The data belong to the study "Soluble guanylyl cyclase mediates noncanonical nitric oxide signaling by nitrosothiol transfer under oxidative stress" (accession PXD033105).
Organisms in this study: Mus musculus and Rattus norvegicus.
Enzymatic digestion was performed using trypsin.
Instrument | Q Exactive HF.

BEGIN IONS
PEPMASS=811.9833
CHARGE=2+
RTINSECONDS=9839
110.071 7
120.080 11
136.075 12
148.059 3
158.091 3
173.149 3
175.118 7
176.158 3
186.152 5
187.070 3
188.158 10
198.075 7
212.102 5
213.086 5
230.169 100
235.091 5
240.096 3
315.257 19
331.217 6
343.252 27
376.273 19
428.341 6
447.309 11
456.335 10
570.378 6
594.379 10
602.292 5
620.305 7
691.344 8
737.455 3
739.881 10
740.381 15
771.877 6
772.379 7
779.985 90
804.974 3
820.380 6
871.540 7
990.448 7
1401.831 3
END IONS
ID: [TMT6plex]-LINM[Oxidation]QAIFAK[TMT6plex]
Certainty: 99%
Modifications: a TMT 6/10/11-plex tag on the N-terminus, oxidation on M4 and a TMT 6/10/11-plex tag on K10 | Chemical formula: C69[13C]8H129N15[15N]2O18S | Calculated mass: 1621.9631 Da | Mass error: -6.8 ppm | Intensity explained: 64% | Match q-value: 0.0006 | Source protein: Deoxyhypusine synthase (Dhps, Q6AY53) | Position in protein: 265-274 | Organism: Rattus norvegicus | Neutral mass: 1621.952 Da | Order not shown by the fragments: M4-I7
Peak labels: 120.080: immonium F | 230.169: whole tag | 315.257: a1 | 343.252: b1 | 376.273: y1 | 428.341: a2 | 447.309: y2 | 456.335: b2 | 570.378: b3 | 594.379: y3 | 779.985: precursor-CH4SO++